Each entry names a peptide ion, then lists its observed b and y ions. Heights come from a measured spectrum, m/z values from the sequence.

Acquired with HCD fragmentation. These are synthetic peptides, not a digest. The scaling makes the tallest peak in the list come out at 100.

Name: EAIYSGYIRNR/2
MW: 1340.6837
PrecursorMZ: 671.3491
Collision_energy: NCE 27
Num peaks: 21
175.119 31 y1
201.087 60 b2
289.162 13 y2
314.171 46 b3
361.209 2 y5++
389.720 7 y6++
433.236 11 y7++
445.263 5 y3
477.234 7 b4
514.767 28 y8++
564.266 4 b5
571.309 42 y9++
606.828 100 y10++
621.288 3 b6
721.410 4 y5
778.432 14 y6
784.351 3 b7
865.464 26 y7
1028.527 26 y8
1141.611 4 y9
1167.579 19 b10

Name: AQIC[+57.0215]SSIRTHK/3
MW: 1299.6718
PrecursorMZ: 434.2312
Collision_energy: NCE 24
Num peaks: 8
147.113 2 y1
200.103 24 b2
313.187 2 b3
414.738 4 y7++
494.753 30 y8++
551.295 100 y9++
615.325 5 y10++
828.469 3 y7

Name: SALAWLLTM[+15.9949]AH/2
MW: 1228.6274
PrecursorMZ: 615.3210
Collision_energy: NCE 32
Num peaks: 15
156.077 17 y1
159.076 27 b2
227.114 18 y2
272.160 100 b3
343.198 37 b4
374.149 18 y3
444.226 5 y7++
475.197 45 y4
529.277 13 b5
588.281 52 y5
642.361 8 b6
701.365 61 y6
887.444 51 y7
958.482 28 y8
1071.566 3 y9